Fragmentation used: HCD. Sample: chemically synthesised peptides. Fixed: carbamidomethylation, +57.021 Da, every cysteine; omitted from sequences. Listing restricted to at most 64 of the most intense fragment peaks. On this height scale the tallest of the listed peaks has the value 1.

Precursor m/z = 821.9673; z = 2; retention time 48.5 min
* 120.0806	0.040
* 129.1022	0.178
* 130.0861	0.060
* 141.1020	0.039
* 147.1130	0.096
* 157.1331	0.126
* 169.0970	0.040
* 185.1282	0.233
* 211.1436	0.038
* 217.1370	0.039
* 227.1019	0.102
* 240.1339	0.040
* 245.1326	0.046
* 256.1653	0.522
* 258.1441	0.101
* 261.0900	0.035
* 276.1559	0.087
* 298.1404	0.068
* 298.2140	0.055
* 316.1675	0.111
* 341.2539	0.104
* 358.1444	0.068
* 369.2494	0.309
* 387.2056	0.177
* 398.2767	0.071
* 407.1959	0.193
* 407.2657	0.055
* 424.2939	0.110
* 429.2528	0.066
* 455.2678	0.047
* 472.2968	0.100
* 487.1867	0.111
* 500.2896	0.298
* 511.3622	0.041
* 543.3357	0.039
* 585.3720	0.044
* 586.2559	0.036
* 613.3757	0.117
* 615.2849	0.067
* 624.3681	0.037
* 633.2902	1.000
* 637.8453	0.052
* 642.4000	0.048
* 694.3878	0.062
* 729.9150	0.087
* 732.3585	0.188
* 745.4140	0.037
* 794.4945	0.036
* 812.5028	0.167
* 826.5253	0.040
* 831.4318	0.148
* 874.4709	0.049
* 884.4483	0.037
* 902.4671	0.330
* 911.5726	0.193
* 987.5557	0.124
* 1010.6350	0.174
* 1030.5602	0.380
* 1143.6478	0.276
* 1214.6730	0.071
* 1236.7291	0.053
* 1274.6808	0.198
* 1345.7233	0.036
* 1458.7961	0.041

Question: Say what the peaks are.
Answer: 147.1130 y1, 276.1559 y2, 407.1959 y3, 633.2902 y5, 732.3585 y6, 831.4318 y7, 902.4671 y8, 1030.5602 y9, 1143.6478 y10, 1274.6808 y11, 637.8453 y11 2+, 694.3878 y12 2+, 1458.7961 y13, 729.9150 y13 2+, 185.1282 b2, 256.1653 b3, 369.2494 b4, 500.2896 b5, 613.3757 b6, 812.5028 b8, 911.5726 b9, 1010.6350 b10, 1236.7291 b12, 129.1022 y1-H2O, 130.0861 y1-NH3, 258.1441 y2-H2O, 615.2849 y5-H2O, 884.4483 y8-H2O, 794.4945 b8-H2O, 157.1331 a2, 341.2539 a4, 472.2968 a5, 217.1370 internal LM-CO, 227.1019 internal PE, 245.1326 internal LM, 261.0900 internal EM, 298.2140 internal LAL, 316.1675 internal ALM, 358.1444 internal PEM, 398.2767 internal KAVV, 429.2528 internal LALM, 487.1867 internal PEME

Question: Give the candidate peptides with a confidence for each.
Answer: ALALMIKAVVPEMEK - 99%

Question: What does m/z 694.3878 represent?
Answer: The annotation at m/z 694.3878 is y12 2+, which stands for the last 12 residues (LMIKAVVPEMEK), charge 2+.

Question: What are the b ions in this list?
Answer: b2, b3, b4, b5, b6, b8, b9, b10 and b12.

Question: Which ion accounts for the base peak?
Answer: The ion y5 gives the peak at m/z 633.2902; it corresponds to the last 5 residues (PEMEK), charge 1+.